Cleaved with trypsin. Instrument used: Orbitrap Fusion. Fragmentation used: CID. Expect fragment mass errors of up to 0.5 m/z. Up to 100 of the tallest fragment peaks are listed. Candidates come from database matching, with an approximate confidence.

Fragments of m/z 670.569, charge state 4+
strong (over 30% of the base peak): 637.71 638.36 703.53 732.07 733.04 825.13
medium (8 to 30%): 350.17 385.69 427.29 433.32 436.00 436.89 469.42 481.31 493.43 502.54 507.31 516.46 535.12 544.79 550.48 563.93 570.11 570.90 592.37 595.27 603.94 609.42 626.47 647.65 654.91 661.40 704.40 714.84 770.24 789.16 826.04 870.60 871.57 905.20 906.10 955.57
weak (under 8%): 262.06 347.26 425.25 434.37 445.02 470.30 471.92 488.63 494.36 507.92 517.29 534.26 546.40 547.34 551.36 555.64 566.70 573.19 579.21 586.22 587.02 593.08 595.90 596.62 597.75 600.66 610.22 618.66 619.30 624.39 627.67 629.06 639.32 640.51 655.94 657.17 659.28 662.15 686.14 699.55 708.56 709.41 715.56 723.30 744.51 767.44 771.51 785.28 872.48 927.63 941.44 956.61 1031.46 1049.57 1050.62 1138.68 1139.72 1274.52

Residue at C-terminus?
R, that is, arginine.

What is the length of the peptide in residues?
It has 22 residues.

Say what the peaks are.
y3 = 425.25, y6 = 767.44, y11 2+ = 626.47, y12 2+ = 654.91, y13 2+ = 703.53, y13 3+ = 469.42, y14 2+ = 732.07, y15 2+ = 825.13, y15 3+ = 550.48, y16 2+ = 905.20, y16 3+ = 603.94, y17 2+ = 955.57, b4 2+ = 350.17, b5 = 770.24, b5 2+ = 385.69, b7 = 1031.46, b7 2+ = 516.46, b8 2+ = 609.42, b9 = 1274.52, b11 2+ = 714.84, y17 3+ or b9 2+ = 637.71

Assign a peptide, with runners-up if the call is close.
(tmt)-HGC(cam)DATC(cam)WGPGPGGC(cam)LQTLLHR - 0.99

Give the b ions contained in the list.
b4, b5, b7, b8, b9 and b11.

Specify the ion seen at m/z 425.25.
m/z 425.25: y3, the last 3 residues (LHR), charge 1+.

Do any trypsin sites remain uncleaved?
No site was missed.